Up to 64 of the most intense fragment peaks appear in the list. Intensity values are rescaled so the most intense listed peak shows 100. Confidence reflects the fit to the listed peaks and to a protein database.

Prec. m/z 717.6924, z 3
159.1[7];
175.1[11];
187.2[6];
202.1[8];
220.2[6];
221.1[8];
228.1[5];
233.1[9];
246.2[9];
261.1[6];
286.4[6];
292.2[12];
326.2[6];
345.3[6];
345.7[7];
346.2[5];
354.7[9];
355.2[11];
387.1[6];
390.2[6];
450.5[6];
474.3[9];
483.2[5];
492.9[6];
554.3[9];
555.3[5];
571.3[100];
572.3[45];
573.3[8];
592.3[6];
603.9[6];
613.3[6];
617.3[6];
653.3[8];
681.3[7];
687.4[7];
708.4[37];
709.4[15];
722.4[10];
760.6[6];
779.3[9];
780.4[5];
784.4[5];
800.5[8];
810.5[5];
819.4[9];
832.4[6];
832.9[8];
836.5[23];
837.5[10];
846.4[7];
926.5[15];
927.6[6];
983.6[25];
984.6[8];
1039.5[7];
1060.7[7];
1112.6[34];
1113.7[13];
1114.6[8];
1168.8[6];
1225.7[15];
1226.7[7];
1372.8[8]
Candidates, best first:
1. TGNSKGYAFIEFQHPEVAR [99%]
Modified residues: none
Elemental formula: C97H143N27O29
Calculated monoisotopic mass: 2150.0545 Da
Intensity explained: 65%
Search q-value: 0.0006
Protein's organism: Chlamydomonas reinhardtii
Observed mass: 2150.055 Da
Order not shown by the fragments: T1-G2, N3-K5, G6-A8, Q13-H14
Ions assigned:
y1 175.1
y2 246.2
y3 345.3
y4 474.3
y5 571.3
y5(2+) 286.4
y7 836.5
y8 983.6
y9 1112.6
y10 1225.7
y10(2+) 613.3
y11 1372.8
y14(2+) 832.4
b2 159.1
b8 779.3
b8(2+) 390.2
b9 926.5
b10 1039.5
y2-H2O 228.1
y7-NH3 819.4
b7(2+) or y6(2+) 354.7
y6 or b7 708.4
b13(2+) or y12(2+) 722.4
y5+i 572.3
b8+i 780.4
y7+i 837.5
b9+i 927.6
y8+i 984.6
y9+i 1113.7
y10+i 1226.7

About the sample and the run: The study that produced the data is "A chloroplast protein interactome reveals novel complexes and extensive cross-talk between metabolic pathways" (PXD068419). Organism: Chlamydomonas reinhardtii. Experimental condition: material: cells; genotype: expressing Venus-3xFLAG-tagged chloroplast protein; treatment: anti-FLAG affinity purification; medium: TP medium, air bubbling, 150 umol photons m-2 s-1 light; extract: FLAG pull-down eluate, in-gel tryptic digest. Digestion enzyme: trypsin. Note that the instrument was Orbitrap Fusion Lumos. Low-resolution MS/MS; allow 0.5 m/z on fragment masses.